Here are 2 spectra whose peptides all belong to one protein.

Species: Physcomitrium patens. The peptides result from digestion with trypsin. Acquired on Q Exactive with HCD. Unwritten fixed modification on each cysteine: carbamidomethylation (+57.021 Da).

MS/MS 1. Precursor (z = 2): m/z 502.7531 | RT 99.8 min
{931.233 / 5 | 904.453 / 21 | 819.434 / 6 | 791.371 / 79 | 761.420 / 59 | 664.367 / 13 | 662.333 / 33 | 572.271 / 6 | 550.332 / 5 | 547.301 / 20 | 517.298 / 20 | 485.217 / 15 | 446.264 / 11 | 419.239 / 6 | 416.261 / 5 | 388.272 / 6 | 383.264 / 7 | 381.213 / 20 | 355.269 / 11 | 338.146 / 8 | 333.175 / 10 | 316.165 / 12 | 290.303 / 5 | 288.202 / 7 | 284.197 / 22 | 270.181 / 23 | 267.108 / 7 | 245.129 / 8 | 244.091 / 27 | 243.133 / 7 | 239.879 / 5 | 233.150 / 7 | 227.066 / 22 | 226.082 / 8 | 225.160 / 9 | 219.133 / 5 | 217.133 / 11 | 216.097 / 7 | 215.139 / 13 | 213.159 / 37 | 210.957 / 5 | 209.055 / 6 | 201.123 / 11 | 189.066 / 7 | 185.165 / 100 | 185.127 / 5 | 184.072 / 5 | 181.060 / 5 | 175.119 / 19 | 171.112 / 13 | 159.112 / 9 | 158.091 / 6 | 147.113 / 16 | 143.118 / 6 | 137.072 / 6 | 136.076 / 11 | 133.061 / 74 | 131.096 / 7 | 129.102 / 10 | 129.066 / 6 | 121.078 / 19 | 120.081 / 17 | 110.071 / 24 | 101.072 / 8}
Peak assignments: 101.072 (Imm-Q); 120.081 (Imm-F); 129.102 (y1-H2O); 147.113 (y1); 216.097 (a2); 226.082 (b2-H2O); 227.066 (b2-NH3); 244.091 (b2); 316.165 (int PFA); 333.175 (y3); 381.213 (y7^2+); 446.264 (y4); 517.298 (y5); 664.367 (y6); 761.420 (y7)
Sequence: DQPFALGEK - 90%
Probably mixed in: VLEDMQLR, 2+, precursor 502.27. Ions: 175.119 (y1); 213.159 (b2); 288.202 (y2); 416.261 (y3); 547.301 (y4); 662.333 (y5); 791.371 (y6); 904.453 (y7)

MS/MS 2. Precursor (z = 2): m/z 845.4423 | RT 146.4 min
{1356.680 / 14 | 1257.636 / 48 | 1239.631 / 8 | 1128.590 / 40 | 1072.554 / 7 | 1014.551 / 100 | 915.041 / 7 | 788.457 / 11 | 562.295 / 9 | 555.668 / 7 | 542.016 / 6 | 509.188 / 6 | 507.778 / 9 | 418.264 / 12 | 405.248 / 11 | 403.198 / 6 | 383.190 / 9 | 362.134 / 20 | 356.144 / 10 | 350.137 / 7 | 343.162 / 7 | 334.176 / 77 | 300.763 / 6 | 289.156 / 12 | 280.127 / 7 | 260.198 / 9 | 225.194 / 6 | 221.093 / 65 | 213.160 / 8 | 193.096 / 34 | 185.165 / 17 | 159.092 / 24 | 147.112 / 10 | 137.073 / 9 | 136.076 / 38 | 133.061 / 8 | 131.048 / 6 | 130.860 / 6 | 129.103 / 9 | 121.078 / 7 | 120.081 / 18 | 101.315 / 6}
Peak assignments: 129.103 (y1-H2O); 136.076 (Imm-Y); 147.112 (y1); 185.165 (int LV-CO); 193.096 (a2); 213.160 (int LV); 221.093 (b2); 260.198 (y2); 334.176 (b3); 343.162 (int VEN); 356.144 (int PEE); 418.264 (y4); 507.778 (y9^2+); 562.295 (b5); 788.457 (y7); 1014.551 (y9); 1128.590 (y10); 1239.631 (y11-H2O); 1257.636 (y11)
Sequence: GYLVENPEELQSALK - 99%

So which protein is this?
2-hydroxyacyl-CoA lyase (LOC112279961, A9TV75).

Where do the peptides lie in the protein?
DQPFALGEK (346-354), GYLVENPEELQSALK (534-548).

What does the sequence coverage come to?
Of 578 residues, they cover 24 (4%).